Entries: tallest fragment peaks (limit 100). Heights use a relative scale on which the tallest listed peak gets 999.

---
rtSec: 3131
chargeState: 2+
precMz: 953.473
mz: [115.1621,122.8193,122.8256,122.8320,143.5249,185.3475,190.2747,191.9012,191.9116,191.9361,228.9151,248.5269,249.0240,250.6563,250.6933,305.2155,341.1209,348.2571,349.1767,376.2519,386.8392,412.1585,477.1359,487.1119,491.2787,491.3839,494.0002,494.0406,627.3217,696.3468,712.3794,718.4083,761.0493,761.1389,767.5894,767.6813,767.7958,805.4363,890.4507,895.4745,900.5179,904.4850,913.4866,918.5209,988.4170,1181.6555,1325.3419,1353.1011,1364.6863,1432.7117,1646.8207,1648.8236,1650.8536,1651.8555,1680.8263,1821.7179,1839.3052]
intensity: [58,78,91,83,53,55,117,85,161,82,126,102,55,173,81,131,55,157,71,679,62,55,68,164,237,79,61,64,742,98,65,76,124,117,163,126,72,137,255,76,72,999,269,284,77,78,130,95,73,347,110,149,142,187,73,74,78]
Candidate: (+304.21)-APSASSLPPS(+79.97)PGPNSR
Reliability: good, 90%
Could also be: none found
Mods: a TMTpro tag on the N-terminus and phosphorylation on S10
Calculated monoisotopic mass: 1904.9318 Da
Matched intensity: 48%
Annotation: [(904.4850, "precursor-H3PO4^2+"), (627.3217, "y_6"), (376.2519, "b_1"), (1432.7117, "y_15-H3PO4"), (918.5209, "b_7"), (890.4507, "y_9-H3PO4"), (348.2571, "a_1"), (805.4363, "b_6"), (305.2155, "tag ion"), (696.3468, "y_7-H3PO4"), (1181.6555, "b_10-H3PO4"), (988.4170, "y_9"), (718.4083, "b_5"), (900.5179, "b_7-H2O")]

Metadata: Species sampled: Mus musculus. Experimental condition: material: whole brain; time: postnatal day 21; extract: phosphopeptide immunoaffinity enrichment. Proteolytic enzyme: trypsin. The spectra come from Orbitrap Fusion, and fragmentation was by HCD.